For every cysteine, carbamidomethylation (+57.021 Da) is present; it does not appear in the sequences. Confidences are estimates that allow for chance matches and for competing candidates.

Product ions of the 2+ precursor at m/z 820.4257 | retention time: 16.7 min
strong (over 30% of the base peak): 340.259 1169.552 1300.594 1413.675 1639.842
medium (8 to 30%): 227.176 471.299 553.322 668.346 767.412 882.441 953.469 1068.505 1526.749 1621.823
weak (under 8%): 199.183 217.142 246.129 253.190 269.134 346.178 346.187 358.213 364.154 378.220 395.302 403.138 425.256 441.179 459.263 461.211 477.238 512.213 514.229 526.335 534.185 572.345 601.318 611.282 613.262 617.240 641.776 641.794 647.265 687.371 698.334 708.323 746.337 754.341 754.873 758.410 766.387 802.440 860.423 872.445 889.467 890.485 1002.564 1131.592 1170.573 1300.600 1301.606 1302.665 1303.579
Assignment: IIIMTDADVDGAHIR - very strong
Mods: none; Theoretical neutral mass: 1638.8399 Da; Matched intensity: 81%; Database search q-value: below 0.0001; Organism: Akkermansia muciniphila; Measured neutral mass: 1638.837 Da; Residues the ladder does not order: G11-A12, H13-R15
Annotated peaks: 199.18 is a2; 227.18 is b2; 340.26 is b3; 346.18 is internal IMT; 358.21 is internal IIM; 425.26 is y3; 459.26 is internal IIMT; 471.30 is b4; 477.24 is y9²⁺; 553.32 is y5; 572.35 is b5; 641.79 is y12-H2O²⁺; 668.35 is y6; 687.37 is b6; 698.33 is y13-H2O²⁺; 754.87 is y14-H2O²⁺; 758.41 is b7; 767.41 is y7; 882.44 is y8; 953.47 is y9; 1068.51 is y10; 1169.55 is y11; 1300.59 is y12; 1301.61 is y12 isotope; 1413.68 is y13; 1526.75 is y14; 1639.84 is p

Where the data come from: This sample is of Akkermansia muciniphila ATCC BAA-835 origin. Sample conditions: strain: ATCC BAA-835; treatment: monoculture; medium: BHI base medium; material: cell pellet; time: 24 h. enzyme=trypsin. Which instrument? timsTOF Pro.